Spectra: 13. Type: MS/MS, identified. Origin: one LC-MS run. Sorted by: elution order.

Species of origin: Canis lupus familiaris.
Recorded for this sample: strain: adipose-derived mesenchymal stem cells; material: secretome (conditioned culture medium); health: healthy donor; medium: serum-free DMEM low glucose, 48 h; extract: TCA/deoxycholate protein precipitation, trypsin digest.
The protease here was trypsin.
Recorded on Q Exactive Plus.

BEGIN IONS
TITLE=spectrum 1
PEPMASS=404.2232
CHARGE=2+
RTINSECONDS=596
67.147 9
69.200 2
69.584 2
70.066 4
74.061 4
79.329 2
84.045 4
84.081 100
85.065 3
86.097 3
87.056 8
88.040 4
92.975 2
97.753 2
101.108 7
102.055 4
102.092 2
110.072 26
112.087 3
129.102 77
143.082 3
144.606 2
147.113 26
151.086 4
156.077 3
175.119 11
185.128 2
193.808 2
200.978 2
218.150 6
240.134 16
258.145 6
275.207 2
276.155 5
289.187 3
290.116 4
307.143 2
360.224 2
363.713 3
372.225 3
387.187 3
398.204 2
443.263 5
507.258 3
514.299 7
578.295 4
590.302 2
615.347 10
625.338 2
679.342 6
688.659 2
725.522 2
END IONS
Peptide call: KTAM(ox)AAAK - 90%
Modifications: oxidation on M4
Fragment ions: y1 (147.113); y2 (218.150); y3 (289.187); y4 (360.224); y5 (507.258); y6 (578.295); y7 (679.342); b6 (590.302); y1-H2O (129.102); y5-CH4SO (443.263); y6-CH4SO (514.299); y7-CH4SO (615.347); a1 (101.108); parent-CH4SO++ (372.225); immonium T (74.061); immonium K-NH3 (84.081)

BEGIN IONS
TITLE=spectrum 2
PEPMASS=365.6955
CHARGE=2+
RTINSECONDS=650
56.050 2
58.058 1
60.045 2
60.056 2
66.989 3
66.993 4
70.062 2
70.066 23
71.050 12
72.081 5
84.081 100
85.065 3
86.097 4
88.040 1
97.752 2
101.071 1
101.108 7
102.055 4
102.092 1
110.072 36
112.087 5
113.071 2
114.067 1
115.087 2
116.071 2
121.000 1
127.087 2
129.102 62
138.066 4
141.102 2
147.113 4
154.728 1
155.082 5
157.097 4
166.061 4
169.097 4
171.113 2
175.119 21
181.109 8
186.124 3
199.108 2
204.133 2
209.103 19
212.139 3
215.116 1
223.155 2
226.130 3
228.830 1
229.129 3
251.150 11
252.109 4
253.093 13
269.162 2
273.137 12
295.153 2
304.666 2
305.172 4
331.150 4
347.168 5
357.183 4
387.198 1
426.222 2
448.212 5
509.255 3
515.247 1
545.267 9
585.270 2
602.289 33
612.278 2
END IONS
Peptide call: KGPTGDR - 95%
Modifications: none
Fragment ions: y1 (175.119); y3 (347.168); y4 (448.212); y5 (545.267); y5++ (273.137); y6 (602.289); b2 (186.124); b2-NH3 (169.097); a1 (101.108); parent-NH3++ (357.183); immonium P (70.066); immonium K-NH3 (84.081); immonium D (88.040); immonium R-NH3 (112.087)

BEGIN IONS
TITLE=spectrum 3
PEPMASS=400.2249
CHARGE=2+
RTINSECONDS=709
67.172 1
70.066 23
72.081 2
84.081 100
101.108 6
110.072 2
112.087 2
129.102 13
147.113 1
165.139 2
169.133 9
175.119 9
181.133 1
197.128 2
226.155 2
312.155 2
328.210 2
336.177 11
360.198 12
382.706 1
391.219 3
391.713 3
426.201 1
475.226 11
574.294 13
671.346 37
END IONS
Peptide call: KPVDNAR - 99%
Modifications: none
Fragment ions: y1 (175.119); y3 (360.198); y4 (475.226); y5 (574.294); y6 (671.346); y6++ (336.177); b2 (226.155); a1 (101.108); parent-H2O++ (391.219); parent-NH3++ (391.713); internal PV-CO (169.133); internal PV (197.128); internal PVD (312.155); internal PVDN (426.201); immonium P (70.066); immonium V (72.081); immonium K-NH3 (84.081); immonium R-NH3 (112.087)

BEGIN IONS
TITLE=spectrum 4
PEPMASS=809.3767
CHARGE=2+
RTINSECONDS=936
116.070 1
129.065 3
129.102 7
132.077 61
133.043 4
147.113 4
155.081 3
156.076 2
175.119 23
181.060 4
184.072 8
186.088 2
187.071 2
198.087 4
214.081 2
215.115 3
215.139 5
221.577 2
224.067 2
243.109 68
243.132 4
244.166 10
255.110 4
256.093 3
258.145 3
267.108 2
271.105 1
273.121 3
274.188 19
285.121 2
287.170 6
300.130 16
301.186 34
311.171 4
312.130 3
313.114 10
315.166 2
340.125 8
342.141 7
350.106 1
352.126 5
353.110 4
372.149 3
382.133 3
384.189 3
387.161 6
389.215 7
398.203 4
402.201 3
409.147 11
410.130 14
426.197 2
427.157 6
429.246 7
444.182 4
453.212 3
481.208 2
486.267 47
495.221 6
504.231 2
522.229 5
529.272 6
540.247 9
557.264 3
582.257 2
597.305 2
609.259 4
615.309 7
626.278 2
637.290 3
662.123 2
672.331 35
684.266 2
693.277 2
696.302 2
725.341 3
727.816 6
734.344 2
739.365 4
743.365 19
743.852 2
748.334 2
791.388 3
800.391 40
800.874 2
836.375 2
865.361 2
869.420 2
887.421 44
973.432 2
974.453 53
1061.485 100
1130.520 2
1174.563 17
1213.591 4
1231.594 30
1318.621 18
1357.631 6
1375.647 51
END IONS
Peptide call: NQGSGLSSSGAGEGQGPK - 99%
Modifications: none
Fragment ions: y1 (147.113); y2 (244.166); y3 (301.186); y4 (429.246); y5 (486.267); y6 (615.309); y7 (672.331); y8 (743.365); y9 (800.391); y10 (887.421); y11 (974.453); y12 (1061.485); y13 (1174.563); y14 (1231.594); y15 (1318.621); y16 (1375.647); b2 (243.109); b3 (300.130); b4 (387.161); b5 (444.182); b6 (557.264); y1-H2O (129.102); y6-H2O (597.305); y10-H2O (869.420); y14-H2O (1213.591); y16-H2O (1357.631); b5-NH3 (427.157); b6-NH3 (540.247); a2 (215.115); a6 (529.272); internal GA (129.065); internal GP (155.081); internal QG (186.088); internal GE (187.071); internal QGS-H2O (255.110); internal SGL (258.145); internal QGS (273.121); internal GSGL (315.166); internal GEGQ (372.149)

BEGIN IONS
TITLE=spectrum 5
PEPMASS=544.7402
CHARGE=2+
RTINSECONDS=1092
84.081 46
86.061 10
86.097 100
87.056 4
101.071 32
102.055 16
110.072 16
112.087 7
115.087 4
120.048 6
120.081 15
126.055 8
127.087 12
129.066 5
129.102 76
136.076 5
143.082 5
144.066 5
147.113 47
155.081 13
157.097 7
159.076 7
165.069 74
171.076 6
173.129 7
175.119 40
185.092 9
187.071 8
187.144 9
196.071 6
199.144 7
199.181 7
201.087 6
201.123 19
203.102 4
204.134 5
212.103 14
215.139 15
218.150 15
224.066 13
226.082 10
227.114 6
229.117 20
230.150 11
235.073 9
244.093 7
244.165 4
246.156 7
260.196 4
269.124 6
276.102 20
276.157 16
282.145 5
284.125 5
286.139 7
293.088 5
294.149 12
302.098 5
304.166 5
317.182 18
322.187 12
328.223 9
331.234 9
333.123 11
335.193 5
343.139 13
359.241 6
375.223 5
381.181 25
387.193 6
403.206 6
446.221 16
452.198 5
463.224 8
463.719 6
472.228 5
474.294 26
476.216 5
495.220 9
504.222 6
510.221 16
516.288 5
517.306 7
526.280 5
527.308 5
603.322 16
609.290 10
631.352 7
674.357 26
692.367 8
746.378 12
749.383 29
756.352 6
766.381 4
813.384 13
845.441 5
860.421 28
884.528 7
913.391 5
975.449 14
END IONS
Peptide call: M(ox)QGFVESM(ox)K - 90%
Modifications: oxidation on M1 and oxidation on M8
Fragment ions: y1 (147.113); y2 (294.149); y3 (381.181); y4 (510.221); y5 (609.290); y6 (756.352); y7 (813.384); b2 (276.102); b3 (333.123); y1-H2O (129.102); y2-CH4SO (230.150); y3-CH4SO (317.182); y4-CH4SO (446.221); y7-CH4SO (749.383); b2-CH4SO (212.103); b3-CH4SO (269.124); a1 (120.048); immonium K-NH3 (84.081); immonium Q (101.071); immonium E (102.055); immonium F (120.081)

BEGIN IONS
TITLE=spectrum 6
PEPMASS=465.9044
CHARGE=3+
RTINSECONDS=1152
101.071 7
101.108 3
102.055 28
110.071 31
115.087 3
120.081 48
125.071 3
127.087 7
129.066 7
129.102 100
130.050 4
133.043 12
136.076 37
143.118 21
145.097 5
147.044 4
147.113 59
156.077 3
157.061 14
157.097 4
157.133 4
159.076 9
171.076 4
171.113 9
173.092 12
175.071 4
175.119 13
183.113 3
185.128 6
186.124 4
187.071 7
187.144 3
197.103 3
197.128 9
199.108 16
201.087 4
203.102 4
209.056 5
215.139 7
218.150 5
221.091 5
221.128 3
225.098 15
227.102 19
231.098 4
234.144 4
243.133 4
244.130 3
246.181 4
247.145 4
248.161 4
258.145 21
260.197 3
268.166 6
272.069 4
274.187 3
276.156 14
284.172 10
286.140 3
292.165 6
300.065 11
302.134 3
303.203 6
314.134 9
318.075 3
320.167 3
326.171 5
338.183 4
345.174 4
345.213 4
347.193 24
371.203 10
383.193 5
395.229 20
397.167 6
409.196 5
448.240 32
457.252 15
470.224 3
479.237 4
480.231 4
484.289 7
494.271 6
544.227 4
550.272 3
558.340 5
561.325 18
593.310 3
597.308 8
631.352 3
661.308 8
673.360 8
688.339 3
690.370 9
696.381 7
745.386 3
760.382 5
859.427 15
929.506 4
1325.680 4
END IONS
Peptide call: YKPESTELTAEK - 99%
Modifications: none
Fragment ions: y1 (147.113); y2 (276.156); y3 (347.193); y4 (448.240); y5 (561.325); y6 (690.370); b2 (292.165); y1-H2O (129.102); y2-H2O (258.145); internal TAE (302.134); internal PES (314.134); internal PESTE (544.227); immonium K (101.108); immonium E (102.055); immonium Y (136.076)

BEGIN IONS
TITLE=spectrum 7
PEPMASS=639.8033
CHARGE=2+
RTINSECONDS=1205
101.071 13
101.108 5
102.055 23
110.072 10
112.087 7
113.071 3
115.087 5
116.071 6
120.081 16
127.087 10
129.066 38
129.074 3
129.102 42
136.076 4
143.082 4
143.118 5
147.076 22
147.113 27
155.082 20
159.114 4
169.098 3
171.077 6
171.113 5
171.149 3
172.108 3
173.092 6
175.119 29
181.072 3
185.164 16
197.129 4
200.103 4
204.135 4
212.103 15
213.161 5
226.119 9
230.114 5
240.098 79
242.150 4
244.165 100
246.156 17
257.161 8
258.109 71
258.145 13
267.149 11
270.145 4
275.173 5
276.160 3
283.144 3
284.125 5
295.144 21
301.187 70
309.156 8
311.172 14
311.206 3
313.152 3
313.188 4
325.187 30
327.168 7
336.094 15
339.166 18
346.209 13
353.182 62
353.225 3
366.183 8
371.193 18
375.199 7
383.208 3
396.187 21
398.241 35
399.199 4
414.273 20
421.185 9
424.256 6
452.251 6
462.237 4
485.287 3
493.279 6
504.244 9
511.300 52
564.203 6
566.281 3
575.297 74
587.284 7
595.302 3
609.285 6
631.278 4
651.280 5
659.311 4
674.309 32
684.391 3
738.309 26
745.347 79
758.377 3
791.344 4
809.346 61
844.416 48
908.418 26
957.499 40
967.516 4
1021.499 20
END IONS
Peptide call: EQLVASM(ox)EEAR - 99%
Modifications: oxidation on M7
Fragment ions: y1 (175.119); y2 (246.156); y3 (375.199); y4 (504.244); y5 (651.280); y6 (738.309); y7 (809.346); y8 (908.418); y9 (1021.499); b2 (258.109); b3 (371.193); y6-CH4SO (674.309); y7-CH4SO (745.347); y8-CH4SO (844.416); y9-CH4SO (957.499); y10-H2O++ (566.281); b2-H2O (240.098); b3-H2O (353.182); b4-H2O (452.251); a1 (102.055); a2 (230.114); internal VAS (258.145); immonium Q (101.071); immonium R-NH3 (112.087)

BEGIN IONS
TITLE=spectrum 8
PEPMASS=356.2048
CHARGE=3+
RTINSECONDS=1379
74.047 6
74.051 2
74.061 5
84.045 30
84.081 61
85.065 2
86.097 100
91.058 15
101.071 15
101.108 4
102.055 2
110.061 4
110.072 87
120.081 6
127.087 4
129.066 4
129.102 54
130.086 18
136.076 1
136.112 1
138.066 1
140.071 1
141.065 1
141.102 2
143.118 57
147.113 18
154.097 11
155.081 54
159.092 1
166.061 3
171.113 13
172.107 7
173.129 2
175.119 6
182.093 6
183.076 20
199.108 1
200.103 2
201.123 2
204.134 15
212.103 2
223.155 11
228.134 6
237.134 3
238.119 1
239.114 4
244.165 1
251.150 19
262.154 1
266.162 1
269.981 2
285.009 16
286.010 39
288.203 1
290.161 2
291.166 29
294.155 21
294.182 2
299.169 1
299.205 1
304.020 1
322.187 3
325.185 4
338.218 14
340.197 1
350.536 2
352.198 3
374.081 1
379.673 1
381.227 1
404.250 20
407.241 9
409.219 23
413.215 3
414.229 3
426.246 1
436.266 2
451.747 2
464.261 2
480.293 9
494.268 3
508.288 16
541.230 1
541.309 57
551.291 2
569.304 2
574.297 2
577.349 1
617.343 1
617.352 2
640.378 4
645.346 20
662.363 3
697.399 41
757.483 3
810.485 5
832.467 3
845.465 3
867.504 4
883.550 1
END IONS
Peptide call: QAGLGVHLSGK - 99%
Modifications: none
Fragment ions: y1 (147.113); y1++ (74.061); y2 (204.134); y3 (291.166); y4 (404.250); y5 (541.309); y6 (640.378); y7 (697.399); y8 (810.485); y9 (867.504); b2 (200.103); y1-H2O (129.102); y1-NH3 (130.086); y5-H2O++ (262.154); y7-H2O++ (340.197); b2-H2O (182.093); b2-NH3 (183.076); b3-H2O (239.114); b4-H2O (352.198); b5-H2O (409.219); b6-H2O (508.288); b7-H2O (645.346); b9-H2O (845.465); b10-H2O++ (451.747); a1 (101.071); a2 (172.107); internal AG (129.066); internal GL-CO (143.118); internal GL (171.113); internal LS-CO (173.129); internal LS (201.123); internal HL-CO (223.155); internal GLG (228.134); internal VH (237.134); internal HL (251.150); internal GVH (294.155); internal AGLG (299.169); internal LGVH (407.241); immonium Q-NH3 (84.045); immonium K-NH3 (84.081); immonium L/I (86.097); immonium K (101.108); immonium H (110.072)

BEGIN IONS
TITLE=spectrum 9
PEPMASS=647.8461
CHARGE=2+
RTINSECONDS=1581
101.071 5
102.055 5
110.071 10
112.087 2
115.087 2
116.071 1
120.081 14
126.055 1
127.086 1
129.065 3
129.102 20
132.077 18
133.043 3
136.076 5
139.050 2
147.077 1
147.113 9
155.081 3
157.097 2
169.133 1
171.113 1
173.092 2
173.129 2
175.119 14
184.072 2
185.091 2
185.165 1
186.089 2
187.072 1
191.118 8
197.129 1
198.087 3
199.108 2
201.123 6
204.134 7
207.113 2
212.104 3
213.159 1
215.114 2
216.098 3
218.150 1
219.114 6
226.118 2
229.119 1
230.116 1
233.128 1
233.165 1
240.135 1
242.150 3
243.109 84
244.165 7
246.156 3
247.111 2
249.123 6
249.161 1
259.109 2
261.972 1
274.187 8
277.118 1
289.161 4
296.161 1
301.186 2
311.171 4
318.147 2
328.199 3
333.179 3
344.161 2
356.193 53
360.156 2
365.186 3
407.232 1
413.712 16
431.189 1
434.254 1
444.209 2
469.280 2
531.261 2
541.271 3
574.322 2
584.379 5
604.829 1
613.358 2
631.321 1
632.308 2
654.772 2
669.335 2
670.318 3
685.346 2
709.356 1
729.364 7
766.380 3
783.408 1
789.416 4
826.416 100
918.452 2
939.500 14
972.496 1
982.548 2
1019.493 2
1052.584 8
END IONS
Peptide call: NQLLPPTQNNR - 99%
Modifications: none
Fragment ions: y1 (175.119); y2 (289.161); y4 (531.261); y5 (632.308); y6 (729.364); y6++ (365.186); y7 (826.416); y7++ (413.712); y8 (939.500); y9 (1052.584); b2 (243.109); b3 (356.193); b4 (469.280); a2 (215.114); a3 (328.199); internal PT-CO (171.113); internal PT (199.108); internal TQ-H2O (212.104); internal TQ (230.116); internal QL (242.150); internal PPT (296.161); immonium Q (101.071); immonium R-NH3 (112.087)

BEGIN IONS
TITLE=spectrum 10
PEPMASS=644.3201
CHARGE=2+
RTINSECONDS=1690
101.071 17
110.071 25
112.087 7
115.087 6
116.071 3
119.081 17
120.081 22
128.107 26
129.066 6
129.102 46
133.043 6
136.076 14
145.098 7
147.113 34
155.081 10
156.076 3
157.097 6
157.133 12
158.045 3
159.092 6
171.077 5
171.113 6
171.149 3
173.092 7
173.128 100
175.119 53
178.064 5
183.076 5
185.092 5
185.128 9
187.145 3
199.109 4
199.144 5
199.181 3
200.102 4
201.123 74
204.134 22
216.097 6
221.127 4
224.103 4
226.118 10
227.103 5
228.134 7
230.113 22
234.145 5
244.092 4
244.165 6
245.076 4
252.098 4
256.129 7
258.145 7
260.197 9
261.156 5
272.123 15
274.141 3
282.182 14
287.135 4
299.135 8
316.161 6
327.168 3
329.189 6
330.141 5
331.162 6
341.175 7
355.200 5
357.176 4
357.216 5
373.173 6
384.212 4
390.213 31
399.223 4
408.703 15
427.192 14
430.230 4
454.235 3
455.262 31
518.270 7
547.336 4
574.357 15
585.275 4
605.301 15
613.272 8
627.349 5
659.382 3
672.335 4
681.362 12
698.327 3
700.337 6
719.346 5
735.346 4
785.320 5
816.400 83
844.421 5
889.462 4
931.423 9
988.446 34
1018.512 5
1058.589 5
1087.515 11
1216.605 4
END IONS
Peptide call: VTVGDPNSQWGK - 99%
Modifications: none
Fragment ions: y1 (147.113); y2 (204.134); y3 (390.213); y4 (518.270); y5 (605.301); y6 (719.346); y7 (816.400); y7++ (408.703); y8 (931.423); y9 (988.446); y10 (1087.515); b2 (201.123); b4 (357.216); y1-H2O (129.102); b3-H2O (282.182); a2 (173.128); internal VG (157.097); internal SQ (216.097); internal TVG (258.145); internal VGD (272.123); internal PNS (299.135); internal NSQ (330.141); internal TVGD (373.173); internal PNSQ (427.192); internal PNSQW (613.272); immonium Q (101.071); immonium W (159.092)

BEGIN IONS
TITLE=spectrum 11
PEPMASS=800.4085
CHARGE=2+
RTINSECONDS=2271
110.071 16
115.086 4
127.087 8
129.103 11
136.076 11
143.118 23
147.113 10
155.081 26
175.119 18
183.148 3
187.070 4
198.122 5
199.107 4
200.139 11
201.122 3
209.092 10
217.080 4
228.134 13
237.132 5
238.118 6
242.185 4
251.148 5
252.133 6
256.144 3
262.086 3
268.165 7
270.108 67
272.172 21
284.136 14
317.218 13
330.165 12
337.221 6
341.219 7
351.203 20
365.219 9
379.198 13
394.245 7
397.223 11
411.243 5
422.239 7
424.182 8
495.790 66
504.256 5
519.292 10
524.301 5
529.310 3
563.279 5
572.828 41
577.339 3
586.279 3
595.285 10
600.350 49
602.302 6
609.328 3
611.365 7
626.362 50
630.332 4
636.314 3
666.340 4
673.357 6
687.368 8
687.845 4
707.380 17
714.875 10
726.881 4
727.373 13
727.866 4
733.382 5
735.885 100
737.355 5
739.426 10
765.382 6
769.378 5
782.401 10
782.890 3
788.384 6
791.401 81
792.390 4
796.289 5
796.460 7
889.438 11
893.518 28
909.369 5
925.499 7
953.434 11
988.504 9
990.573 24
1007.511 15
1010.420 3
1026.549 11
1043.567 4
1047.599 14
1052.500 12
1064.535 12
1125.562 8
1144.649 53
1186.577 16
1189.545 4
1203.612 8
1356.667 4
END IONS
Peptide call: GEPGDPGPPGLPGPSIR - 99%
Modifications: none
Fragment ions: y1 (175.119); y5 (529.310); y6 (626.362); y9 (893.518); y10 (990.573); y10++ (495.790); y11 (1047.599); y11++ (524.301); y12 (1144.649); y12++ (572.828); y15++ (707.380); b2 (187.070); parent-H2O++ (791.401); internal PGP (252.133); internal PGL (268.165); internal PGD (270.108); internal PPGL (365.219); internal PGLPG (422.239); internal PGDPG (424.182); internal PGPPGL (519.292)

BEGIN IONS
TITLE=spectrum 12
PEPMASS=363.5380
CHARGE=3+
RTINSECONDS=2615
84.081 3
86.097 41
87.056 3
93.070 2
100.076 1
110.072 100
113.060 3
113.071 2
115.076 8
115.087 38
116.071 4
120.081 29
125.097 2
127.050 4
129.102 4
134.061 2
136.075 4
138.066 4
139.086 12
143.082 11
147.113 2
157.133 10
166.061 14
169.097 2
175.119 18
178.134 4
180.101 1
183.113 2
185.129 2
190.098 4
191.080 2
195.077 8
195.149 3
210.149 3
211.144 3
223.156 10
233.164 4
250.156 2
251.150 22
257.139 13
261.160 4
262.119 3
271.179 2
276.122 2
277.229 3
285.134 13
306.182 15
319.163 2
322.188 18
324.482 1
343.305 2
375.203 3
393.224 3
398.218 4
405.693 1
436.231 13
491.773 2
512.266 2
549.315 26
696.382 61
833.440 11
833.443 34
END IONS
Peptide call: AALHFLNFR - 99%
Modifications: none
Fragment ions: y1 (175.119); y2 (322.188); y3 (436.231); y4 (549.315); y5 (696.382); y6 (833.443); b2 (143.082); b4 (393.224); a2 (115.087); internal AL-CO (157.133); internal AL (185.129); internal LH-CO (223.156); internal FL-CO (233.164); internal LH (251.150); internal HF-CO (257.139); internal FL (261.160); internal NF (262.119); internal HF (285.134); internal FLN (375.203); internal LHF (398.218); internal HFLN (512.266); immonium L/I (86.097); immonium N (87.056); immonium H (110.072); immonium F (120.081)

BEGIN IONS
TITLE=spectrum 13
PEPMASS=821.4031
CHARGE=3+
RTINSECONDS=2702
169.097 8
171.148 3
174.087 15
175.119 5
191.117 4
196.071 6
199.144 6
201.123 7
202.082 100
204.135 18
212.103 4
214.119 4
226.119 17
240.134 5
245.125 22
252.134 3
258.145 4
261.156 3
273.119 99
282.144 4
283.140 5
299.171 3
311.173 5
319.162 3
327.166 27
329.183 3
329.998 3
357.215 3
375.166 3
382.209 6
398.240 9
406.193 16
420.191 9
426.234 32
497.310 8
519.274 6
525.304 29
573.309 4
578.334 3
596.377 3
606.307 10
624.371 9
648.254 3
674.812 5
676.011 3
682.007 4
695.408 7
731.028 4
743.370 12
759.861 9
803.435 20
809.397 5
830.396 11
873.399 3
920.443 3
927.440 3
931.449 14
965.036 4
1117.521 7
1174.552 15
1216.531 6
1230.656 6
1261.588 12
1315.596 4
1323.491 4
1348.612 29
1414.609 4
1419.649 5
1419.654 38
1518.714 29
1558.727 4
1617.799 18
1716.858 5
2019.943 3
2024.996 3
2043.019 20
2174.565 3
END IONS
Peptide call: NSAFPAGTVVVASSGWTSHSISDGK - 99%
Modifications: none
Fragment ions: y2 (204.135); y3 (319.162); y4 (406.193); y5 (519.274); y6 (606.307); y7 (743.370); y8 (830.396); y9 (931.449); y10 (1117.521); y11 (1174.552); y12 (1261.588); y13 (1348.612); y13++ (674.812); y14 (1419.649); y15 (1518.714); y15++ (759.861); y16 (1617.799); y16++ (809.397); y17 (1716.858); y21 (2043.019); b2 (202.082); b3 (273.119); b4 (420.191); y21-H2O (2024.996); b19-NH3++ (920.443); a2 (174.087); a3 (245.125); internal PA (169.097); internal VV-CO (171.148); internal VV (199.144); internal TV (201.123); internal PAG (226.119); internal GTV-H2O (240.134); internal GTV (258.145); internal PAGT (327.166); internal AGTV (329.183); internal GTVV (357.215); internal WTS (375.166); internal PAGTV (426.234); internal PAGTVV (525.304)